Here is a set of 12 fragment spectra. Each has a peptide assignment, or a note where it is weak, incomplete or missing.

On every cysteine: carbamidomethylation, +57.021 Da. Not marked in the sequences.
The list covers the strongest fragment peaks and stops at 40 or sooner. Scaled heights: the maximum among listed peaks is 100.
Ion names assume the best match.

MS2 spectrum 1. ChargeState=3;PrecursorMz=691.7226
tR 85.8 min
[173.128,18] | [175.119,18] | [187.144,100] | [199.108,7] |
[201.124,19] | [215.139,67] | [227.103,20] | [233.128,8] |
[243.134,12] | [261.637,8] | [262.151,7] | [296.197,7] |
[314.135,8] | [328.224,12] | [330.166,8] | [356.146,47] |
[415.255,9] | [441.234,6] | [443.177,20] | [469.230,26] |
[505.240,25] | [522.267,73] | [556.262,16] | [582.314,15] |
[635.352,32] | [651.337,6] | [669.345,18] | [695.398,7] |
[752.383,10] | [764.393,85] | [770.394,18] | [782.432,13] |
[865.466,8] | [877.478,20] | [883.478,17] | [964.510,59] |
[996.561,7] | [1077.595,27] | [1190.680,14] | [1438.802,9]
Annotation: a2 at 187.144 | y6 at 764.393 | y4 at 522.267 | b2 at 215.139 | y8 at 964.510 | int(PEE) at 356.146 | y5 at 635.352 | y9 at 1077.595 | int(PEEI) at 469.230 | y4-NH3 at 505.240 | int(PE) at 227.103 | y7 at 877.478 | int(SPEE) at 443.177 | int(LS) at 201.124 | int(LS-CO) at 173.128 | y1 at 175.119 | b7 at 770.394 | b8 at 883.478 | int(PEEIL) at 582.314 | y10 at 1190.680 | int(EI) at 243.134 | b3 at 328.224 | b7-H2O at 752.383 | b13 at 1438.802 | b4 at 415.255 | int(SIE) at 330.166 | b8-H2O at 865.466 | int(SPE) at 314.135 | y4^2 at 261.637 | int(PEEILL) at 695.398 | int(PE-CO) at 199.108 | b9 at 996.561 | y2 at 262.151
Interpretation: TLLSPEEILLSIEIPYSR
Certainty: 0.99

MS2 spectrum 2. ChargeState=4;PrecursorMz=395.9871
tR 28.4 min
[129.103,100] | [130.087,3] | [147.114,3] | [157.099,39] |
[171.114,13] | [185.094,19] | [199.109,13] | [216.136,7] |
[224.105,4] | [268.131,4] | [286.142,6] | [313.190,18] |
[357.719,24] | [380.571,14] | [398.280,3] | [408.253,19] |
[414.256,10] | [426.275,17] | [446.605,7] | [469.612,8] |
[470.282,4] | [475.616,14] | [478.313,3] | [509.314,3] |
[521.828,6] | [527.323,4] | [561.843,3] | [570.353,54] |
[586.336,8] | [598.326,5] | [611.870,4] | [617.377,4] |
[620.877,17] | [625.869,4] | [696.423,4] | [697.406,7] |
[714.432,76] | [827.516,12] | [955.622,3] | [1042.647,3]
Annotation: a2 at 129.103 | y6 at 714.432 | y10^2 at 570.353 | b2 at 157.099 | y6^2 at 357.719 | int(SP) at 185.094 | int(PSK) at 313.190 | int(PSKI) at 426.275 | y11^2 at 620.877 | y10^3 at 380.571 | y13^3 at 475.616 | int(PT-CO) at 171.114 | int(PT) at 199.109 | y7 at 827.516 | a3 at 216.136 | y6-NH3 at 697.406 | y12^3 at 446.605 | y9^2 at 521.828 | int(SPT) at 286.142 | int(SPT-H2O) at 268.131 | y5 at 617.377 | y11-H2O^2 at 611.870 | y6-H2O at 696.423 | y8^2 at 478.313 | y10-NH3^2 at 561.843 | y9 at 1042.647 | y1 at 147.114 | y1-NH3 at 130.087 | y8 at 955.622
Interpretation: GVSPTPSKIPVRSQK
Certainty: 0.99

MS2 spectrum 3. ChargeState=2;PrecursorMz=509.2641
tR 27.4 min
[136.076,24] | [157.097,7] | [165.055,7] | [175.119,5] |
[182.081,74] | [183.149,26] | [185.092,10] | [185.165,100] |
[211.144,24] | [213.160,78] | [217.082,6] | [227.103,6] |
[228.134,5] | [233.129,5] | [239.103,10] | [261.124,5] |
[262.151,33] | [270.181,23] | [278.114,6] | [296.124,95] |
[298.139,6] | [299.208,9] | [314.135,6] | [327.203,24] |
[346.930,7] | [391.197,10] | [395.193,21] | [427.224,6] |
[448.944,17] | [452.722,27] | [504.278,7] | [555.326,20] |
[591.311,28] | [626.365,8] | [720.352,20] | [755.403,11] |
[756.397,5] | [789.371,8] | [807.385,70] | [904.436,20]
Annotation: int(PSE-H2O) at 296.124 | y7 at 807.385 | y2 at 262.151 | y5 at 591.311 | y8^2 at 452.722 | a2 at 183.149 | b2 at 211.144 | a3 at 270.181 | y7-H2O^2 at 395.193 | y6 at 720.352 | y8 at 904.436 | y3 at 391.197 | y7-H2O at 789.371 | y4 at 504.278 | int(PSE) at 314.135 | y1 at 175.119
Interpretation: LPSESLQ(deam)SR
Certainty: 0.99

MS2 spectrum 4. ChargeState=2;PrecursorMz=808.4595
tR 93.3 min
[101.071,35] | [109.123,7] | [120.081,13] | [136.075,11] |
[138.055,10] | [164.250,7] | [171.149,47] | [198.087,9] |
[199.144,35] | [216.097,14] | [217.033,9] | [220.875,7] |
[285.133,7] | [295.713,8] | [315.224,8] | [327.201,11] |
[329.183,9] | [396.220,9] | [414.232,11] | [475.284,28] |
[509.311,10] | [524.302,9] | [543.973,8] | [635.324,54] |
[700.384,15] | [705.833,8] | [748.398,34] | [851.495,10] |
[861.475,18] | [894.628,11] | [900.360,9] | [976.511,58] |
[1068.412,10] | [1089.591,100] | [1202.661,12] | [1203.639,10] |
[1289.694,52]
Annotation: y9 at 1089.591 | y8 at 976.511 | y5 at 635.324 | y11 at 1289.694 | a2 at 171.149 | b2 at 199.144 | immonium Q at 101.071 | y6 at 748.398 | y4 at 475.284 | y7 at 861.475 | y12-H2O^2 at 700.384 | int(QS) at 216.097 | y10 at 1202.661 | b3 at 327.201 | b4 at 414.232 | b8-NH3 at 851.495 | b5-H2O at 509.311 | int(QSL) at 329.183 | b4-H2O at 396.220 | int(QS-H2O) at 198.087
Interpretation: VVQSLLDLLCSQLK
Certainty: 0.99

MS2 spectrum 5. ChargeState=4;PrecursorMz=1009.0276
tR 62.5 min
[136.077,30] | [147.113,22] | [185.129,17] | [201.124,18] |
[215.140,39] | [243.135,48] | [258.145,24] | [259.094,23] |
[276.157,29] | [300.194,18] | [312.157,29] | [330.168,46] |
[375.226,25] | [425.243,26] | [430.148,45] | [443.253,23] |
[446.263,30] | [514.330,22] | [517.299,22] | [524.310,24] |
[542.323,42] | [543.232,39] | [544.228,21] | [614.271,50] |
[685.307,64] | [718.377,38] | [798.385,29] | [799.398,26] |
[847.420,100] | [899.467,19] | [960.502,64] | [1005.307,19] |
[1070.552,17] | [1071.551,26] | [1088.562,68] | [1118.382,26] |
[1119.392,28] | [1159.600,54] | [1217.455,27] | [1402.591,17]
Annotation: y8 at 847.420 | y10 at 1088.562 | y9 at 960.502 | y11 at 1159.600 | b2 at 243.135 | b3 at 330.168 | b5 at 542.323 | a2 at 215.140 | y7 at 718.377 | immonium Y at 136.077 | y4 at 446.263 | b3-H2O at 312.157 | y2 at 276.157 | b4-H2O at 425.243 | y3 at 375.226 | b5-H2O at 524.310 | y2-H2O at 258.145 | b4 at 443.253 | y1 at 147.113 | y5 at 517.299 | a5 at 514.330 | int(SLV) at 300.194 | int(SL) at 201.124 | y10-H2O at 1070.552 | int(AI) at 185.129
Interpretation: LESLVLTYVNAISSGDLPCMENAVLALAQIENSAAVEK
Certainty: 0.70
Other contenders: LESLVLTYVNAISSGDLPCMENAVLALAQIENSAAVQ(deam)K [0.20]
More than one sequence is compatible with the scan.

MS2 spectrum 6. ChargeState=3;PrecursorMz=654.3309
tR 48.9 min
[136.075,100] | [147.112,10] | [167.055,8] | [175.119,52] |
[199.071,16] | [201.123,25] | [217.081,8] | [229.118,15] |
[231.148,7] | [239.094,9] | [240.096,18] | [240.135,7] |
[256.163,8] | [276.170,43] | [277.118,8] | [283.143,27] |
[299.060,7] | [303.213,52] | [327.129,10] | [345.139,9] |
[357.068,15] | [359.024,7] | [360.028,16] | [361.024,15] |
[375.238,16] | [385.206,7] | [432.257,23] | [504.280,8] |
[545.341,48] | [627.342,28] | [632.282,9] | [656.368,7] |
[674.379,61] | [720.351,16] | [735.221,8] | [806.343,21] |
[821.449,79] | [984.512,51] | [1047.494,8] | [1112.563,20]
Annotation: immonium Y at 136.075 | y6 at 821.449 | y5 at 674.379 | y1 at 175.119 | y2 at 303.213 | y7 at 984.512 | y4 at 545.341 | b2 at 276.170 | int(VE-CO) at 201.123 | y3 at 432.257 | y8 at 1112.563 | b3 at 375.238 | int(ES-H2O) at 199.071 | b6 at 720.351 | int(VE) at 229.118 | int(SEQ-H2O) at 327.129 | int(SEQ) at 345.139 | int(FE) at 277.118 | int(ES) at 217.081 | b4 at 504.280 | y5-H2O at 656.368
Interpretation: FKVESEQQYFEIEKR with an M+1 precursor
Certainty: 0.90

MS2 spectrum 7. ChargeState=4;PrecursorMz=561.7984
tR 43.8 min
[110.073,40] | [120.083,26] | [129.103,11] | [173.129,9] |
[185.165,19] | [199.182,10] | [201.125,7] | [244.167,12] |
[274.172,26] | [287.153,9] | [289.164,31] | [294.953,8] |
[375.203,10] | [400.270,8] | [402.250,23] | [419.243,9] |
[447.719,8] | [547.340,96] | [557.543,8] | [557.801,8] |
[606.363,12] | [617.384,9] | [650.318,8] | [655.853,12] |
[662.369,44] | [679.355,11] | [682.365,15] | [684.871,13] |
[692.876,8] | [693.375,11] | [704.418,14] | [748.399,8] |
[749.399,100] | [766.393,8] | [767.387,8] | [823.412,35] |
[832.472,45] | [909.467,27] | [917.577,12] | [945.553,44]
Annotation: y6 at 749.399 | y4 at 547.340 | b7 at 832.472 | y5 at 662.369 | b8 at 945.553 | immonium H at 110.073 | y4^2 at 274.172 | immonium F at 120.083 | b6 at 704.418 | b11^2 at 655.853 | y2 at 244.167 | y1-H2O at 129.103 | y6^2 at 375.203 | a2 at 199.182 | b5 at 617.384 | y3 at 400.270 | y11^2 at 650.318 | b13^2 at 748.399 | precursor-NH3^4 at 557.543
Interpretation: LLRFSSQIHNNGQSDFRPK
Certainty: 0.99

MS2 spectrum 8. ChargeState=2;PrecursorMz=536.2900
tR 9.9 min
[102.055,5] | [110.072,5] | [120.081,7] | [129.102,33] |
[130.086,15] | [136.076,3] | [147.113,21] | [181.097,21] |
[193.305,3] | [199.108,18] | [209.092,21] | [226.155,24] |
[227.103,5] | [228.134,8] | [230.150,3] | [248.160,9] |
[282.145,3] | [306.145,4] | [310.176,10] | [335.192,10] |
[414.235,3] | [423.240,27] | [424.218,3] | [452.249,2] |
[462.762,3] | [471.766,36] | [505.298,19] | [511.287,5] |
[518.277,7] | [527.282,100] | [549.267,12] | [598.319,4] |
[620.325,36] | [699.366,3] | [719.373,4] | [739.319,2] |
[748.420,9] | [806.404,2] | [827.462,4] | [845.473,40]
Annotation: precursor-H2O^2 at 527.282 | y8 at 845.473 | y9^2 at 471.766 | y6 at 620.325 | y1-H2O at 129.102 | y8^2 at 423.240 | int(PK) at 226.155 | y1 at 147.113 | b2-H2O at 209.092 | y5 at 505.298 | a2 at 199.108 | y1-NH3 at 130.086 | b5-H2O at 549.267 | y3 at 335.192 | y7 at 748.420 | y2 at 248.160 | b2 at 227.103 | int(PKN(deam)GI) at 511.287 | a1 at 102.055 | b7-H2O at 719.373 | y8-H2O at 827.462 | int(PKN(deam)GIS) at 598.319 | b3-H2O at 306.145 | y2-H2O at 230.150 | y9-H2O^2 at 462.762 | y8-H2O^2 at 414.235 | b8-H2O at 806.404 | b4 at 452.249
Interpretation: EPPKN(deam)GISTK
Certainty: 0.99

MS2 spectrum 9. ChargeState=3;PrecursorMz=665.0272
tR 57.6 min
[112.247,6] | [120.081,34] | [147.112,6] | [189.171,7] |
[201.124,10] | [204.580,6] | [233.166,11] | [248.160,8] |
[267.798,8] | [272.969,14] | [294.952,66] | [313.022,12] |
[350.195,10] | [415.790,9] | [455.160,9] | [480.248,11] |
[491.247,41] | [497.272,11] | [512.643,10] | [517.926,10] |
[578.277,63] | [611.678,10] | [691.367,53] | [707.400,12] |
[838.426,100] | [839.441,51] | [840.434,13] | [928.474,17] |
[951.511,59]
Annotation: y7 at 838.426 | y5 at 578.277 | y8 at 951.511 | y6 at 691.367 | y4 at 491.247 | immonium F at 120.081 | b9 at 928.474 | b5-H2O at 497.272 | int(LS) at 201.124 | y2 at 248.160 | y1 at 147.112
Interpretation: QATTIIADNIIFLSDQTK with an M+1 precursor
Certainty: 0.90

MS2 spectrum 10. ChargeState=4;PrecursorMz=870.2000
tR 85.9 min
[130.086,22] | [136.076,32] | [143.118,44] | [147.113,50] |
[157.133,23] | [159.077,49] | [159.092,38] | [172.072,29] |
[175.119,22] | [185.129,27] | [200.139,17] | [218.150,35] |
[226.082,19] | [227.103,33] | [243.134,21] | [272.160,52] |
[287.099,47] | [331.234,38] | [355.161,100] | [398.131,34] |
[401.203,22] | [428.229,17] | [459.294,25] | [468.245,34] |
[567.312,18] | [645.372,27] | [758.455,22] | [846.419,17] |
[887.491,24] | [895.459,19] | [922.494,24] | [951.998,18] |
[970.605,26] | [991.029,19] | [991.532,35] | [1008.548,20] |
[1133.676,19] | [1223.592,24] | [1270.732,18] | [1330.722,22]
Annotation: int(PEQ) at 355.161 | b3 at 272.160 | y1 at 147.113 | b2 at 159.077 | int(NGD) at 287.099 | y3 at 331.234 | immonium W at 159.092 | y16^2 iso1 at 991.532 | y2 at 218.150 | int(PEQI) at 468.245 | int(PE) at 227.103 | immonium Y at 136.076 | int(NG) at 172.072 | y5 at 645.372 | int(AL) at 185.129 | y8 at 970.605 | y4 at 459.294 | y22^3 at 887.491 | y15^2 at 922.494 | int(AL-CO) at 157.133 | y6 at 758.455 | b4 at 401.203 | y22^2 at 1330.722 | y1-NH3 at 130.086 | int(IE) at 243.134 | y16^2 at 991.029 | y9 at 1133.676 | int(PEQIV) at 567.312 | y10 at 1270.732 | y2-H2O at 200.139 | int(LWQ) at 428.229
Interpretation: TGIENGDMPEQIVIHALQCTHYVILWQLAK
Certainty: 0.99

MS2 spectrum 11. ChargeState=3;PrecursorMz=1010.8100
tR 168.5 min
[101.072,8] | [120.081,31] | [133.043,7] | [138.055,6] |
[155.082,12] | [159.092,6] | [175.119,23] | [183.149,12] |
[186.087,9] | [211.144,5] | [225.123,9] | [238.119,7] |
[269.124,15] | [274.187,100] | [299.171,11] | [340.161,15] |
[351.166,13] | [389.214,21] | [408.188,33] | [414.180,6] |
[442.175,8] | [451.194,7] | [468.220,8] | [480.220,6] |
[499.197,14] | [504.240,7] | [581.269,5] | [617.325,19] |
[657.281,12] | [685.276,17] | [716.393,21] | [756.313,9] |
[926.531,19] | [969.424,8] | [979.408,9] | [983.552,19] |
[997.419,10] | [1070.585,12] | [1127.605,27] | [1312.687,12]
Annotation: y2 at 274.187 | immonium F at 120.081 | y11 at 1127.605 | y1 at 175.119 | y3 at 389.214 | y6 at 716.393 | y9 at 983.552 | y8 at 926.531 | y5 at 617.325 | int(APGN) at 340.161 | int(PGN) at 269.124 | int(PI-CO) at 183.149 | y13 at 1312.687 | y10 at 1070.585 | int(PG) at 155.082 | int(NA) at 186.087 | immonium Q at 101.072 | int(PGNAQ) at 468.220 | immonium C(cam) at 133.043 | y4 at 504.240 | immonium W at 159.092 | int(PI) at 211.144
Interpretation: (ac)-QLGCGWAMSAPGNAQFGQGSGPIVLDDVR
Certainty: 0.90

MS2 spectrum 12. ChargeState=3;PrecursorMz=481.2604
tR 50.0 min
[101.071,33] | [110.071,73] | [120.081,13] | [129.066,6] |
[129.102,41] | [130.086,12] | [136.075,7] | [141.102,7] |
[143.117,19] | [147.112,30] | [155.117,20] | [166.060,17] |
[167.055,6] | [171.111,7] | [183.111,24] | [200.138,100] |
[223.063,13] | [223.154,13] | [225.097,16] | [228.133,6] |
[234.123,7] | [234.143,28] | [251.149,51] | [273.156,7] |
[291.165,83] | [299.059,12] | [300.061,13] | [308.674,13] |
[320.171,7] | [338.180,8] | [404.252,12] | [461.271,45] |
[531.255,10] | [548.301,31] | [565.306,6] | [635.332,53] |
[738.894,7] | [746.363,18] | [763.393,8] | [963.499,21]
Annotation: a2 at 200.138 | y3 at 291.165 | immonium H at 110.071 | y7 at 635.332 | int(LH) at 251.149 | y5 at 461.271 | y1-H2O at 129.102 | immonium Q at 101.071 | y6 at 548.301 | y1 at 147.112 | y2 at 234.143 | y10 at 963.499 | int(GI-CO) at 143.117 | y8-NH3 at 746.363 | int(HS) at 225.097 | int(LH-CO) at 223.154 | y1-NH3 at 130.086 | y4 at 404.252 | int(LHS) at 338.180 | y8 at 763.393 | int(LHS-H2O) at 320.171 | y3-H2O at 273.156 | int(GI) at 171.111 | b2 at 228.133 | b5 at 565.306
Interpretation: NLLHSLQSSGIGSK with an M+1 precursor
Certainty: 0.85
Other contenders: something unlisted [0.15]

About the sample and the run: Organism(s): Homo sapiens. The digestion used trypsin. Acquired with HCD fragmentation.